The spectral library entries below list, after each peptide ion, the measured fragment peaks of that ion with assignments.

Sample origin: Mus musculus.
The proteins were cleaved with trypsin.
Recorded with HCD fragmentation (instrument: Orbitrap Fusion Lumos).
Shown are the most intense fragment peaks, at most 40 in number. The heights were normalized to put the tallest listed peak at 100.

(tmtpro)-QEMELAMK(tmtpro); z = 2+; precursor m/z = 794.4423
104.107 <9>
110.817 <7>
152.285 <7>
173.149 <7>
175.118 <12>
175.155 <8>
177.229 <9>
178.259 <100>
230.170 <41>
261.090 <10> [EM internal]
305.214 <32> [tag ion]
374.052 <9>
388.288 <12>
399.433 <10>
405.277 <11> [a1]
433.273 <44> [b1]
451.320 <59> [y1]
471.717 <9>
550.267 <9>
562.315 <38> [b2]
582.361 <34> [y2]
653.398 <38> [y3]
693.355 <29> [b3]
766.483 <27> [y4]
821.952 <9>
822.402 <64> [b4]
895.527 <12> [y5]
907.485 <11> [a5]
935.482 <49> [b5]
1006.521 <61> [b6]
1026.566 <10> [y6]
1137.565 <29> [b7]
1155.597 <13> [y7]
1216.493 <10>
1427.739 <33>
1429.737 <20>
1430.748 <26>
1431.744 <32>
1432.759 <33>
1484.211 <10>
ID confidence: near certain, 99%

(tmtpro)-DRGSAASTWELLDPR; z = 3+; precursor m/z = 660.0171
140.082 <1>
158.092 <1> [y1-NH3]
159.092 <5> [imm(W)]
175.119 <13> [y1]
178.259 <2>
230.170 <1>
254.161 <3> [y2-H2O]
255.145 <6> [y2-NH3]
272.172 <100> [y2]
316.130 <1> [WE internal]
420.242 <1> [b1]
451.320 <3>
475.255 <1> [b7++]
511.783 <1>
516.774 <1> [b8-H2O++]
525.779 <4> [b8++]
604.821 <3>
618.818 <5> [b9++]
669.343 <4>
674.334 <1> [b10-H2O++]
682.841 <1>
683.340 <28> [b10++]
725.882 <1>
739.883 <11> [b11++]
796.424 <2> [b12++]
844.931 <1> [b13-H2O++]
845.441 <1> [b6-NH3]
853.938 <21> [b13++]
1006.527 <1>
1022.557 <2> [a8]
1050.550 <3> [b8]
1208.651 <1>
1236.632 <1> [b9]
1287.634 <1>
1365.672 <3> [b10]
1546.734 <3>
1547.735 <3>
1549.742 <3>
1550.746 <4>
1551.753 <5>
ID confidence: near certain, 99%

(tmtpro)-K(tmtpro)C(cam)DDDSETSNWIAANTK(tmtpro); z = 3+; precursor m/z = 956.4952
159.092 <22> [imm(W)]
178.255 <40>
178.265 <64>
230.170 <30>
232.177 <17>
305.215 <34> [tag ion]
388.288 <17>
451.321 <53> [y1]
506.790 <17> [b3++]
534.359 <9> [y2-H2O]
552.368 <45> [y2]
564.305 <18> [b4++]
621.817 <41> [b5++]
665.335 <13> [b6++]
666.411 <62> [y3]
715.859 <19>
729.856 <29> [b7++]
737.449 <73> [y4]
737.516 <14> [b1]
771.375 <18> [b8-H2O++]
780.376 <33> [b8++]
805.887 <8>
808.485 <100> [y5]
814.889 <37> [b9-H2O++]
823.896 <16> [b9++]
824.396 <28> [b9++ isotope]
849.903 <10>
866.918 <22>
871.914 <31> [b10-H2O++]
880.918 <76> [b10++]
921.572 <24> [y6]
943.453 <12>
959.959 <19>
973.954 <18> [b11++]
974.455 <27> [b11++ isotope]
1008.489 <11>
1031.505 <10>
1127.602 <10> [b4]
1242.630 <14> [b5]
1585.651 <10>
ID confidence: near certain, 99%

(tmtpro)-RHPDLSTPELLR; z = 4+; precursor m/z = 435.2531
110.071 <13> [imm(H)]
125.071 <8>
149.144 <10>
149.155 <10>
158.093 <8> [y1-NH3]
175.119 <51> [y1]
178.265 <8>
199.108 <13> [TP internal]
199.181 <8>
213.087 <7> [PD internal]
226.119 <7>
227.103 <16> [PE internal]
270.824 <13> [b4+++]
271.177 <13> [y2-NH3]
288.203 <23> [y2]
299.691 <11> [b2++]
305.193 <7> [y5-H2O++]
305.213 <8> [tag ion]
314.195 <21> [y5++]
323.225 <18>
340.187 <9> [PEL internal]
369.738 <7>
397.218 <12> [b4-NH3++]
401.287 <49> [y3]
405.731 <100> [b4++]
418.299 <12>
451.320 <9>
462.274 <19> [b5++]
491.791 <14>
496.784 <34> [b6-H2O++]
505.789 <18> [b6++]
512.320 <21> [y4-H2O]
530.330 <51> [y4]
534.299 <16>
542.315 <13>
542.817 <17>
547.308 <14> [b7-H2O++]
548.373 <27>
556.313 <11> [b7++]
627.383 <38> [y5]
ID confidence: near certain, 99%

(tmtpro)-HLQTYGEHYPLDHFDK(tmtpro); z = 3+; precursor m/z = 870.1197
110.071 <100> [imm(H)]
178.262 <72>
191.065 <20>
230.170 <34>
301.130 <14> [HY internal]
305.215 <25> [tag ion]
342.211 <14> [b3++]
348.257 <43>
383.729 <13> [b4-H2O++]
388.287 <12>
400.160 <13> [DHF internal]
414.279 <23> [a1]
425.742 <18> [y4++]
442.273 <60> [b1]
451.319 <76> [y1]
553.303 <16>
555.357 <35> [b2]
566.346 <49> [y2]
567.300 <25> [b7++]
588.322 <37> [y7++]
610.299 <11> [PLDHF internal]
621.831 <42>
635.828 <62> [b8++]
683.414 <38> [b3]
703.365 <17>
713.417 <60> [y3]
725.326 <17> [PLDHFD internal]
784.463 <19> [b4]
850.474 <65> [y4]
880.442 <14>
965.498 <17> [y5]
1004.556 <16> [b6]
1106.598 <12>
1133.591 <96> [b7]
1175.639 <63> [y7]
1225.106 <14>
1227.629 <14>
1242.655 <13> [a8]
1270.653 <22> [b8]
1434.717 <12>
ID confidence: near certain, 99%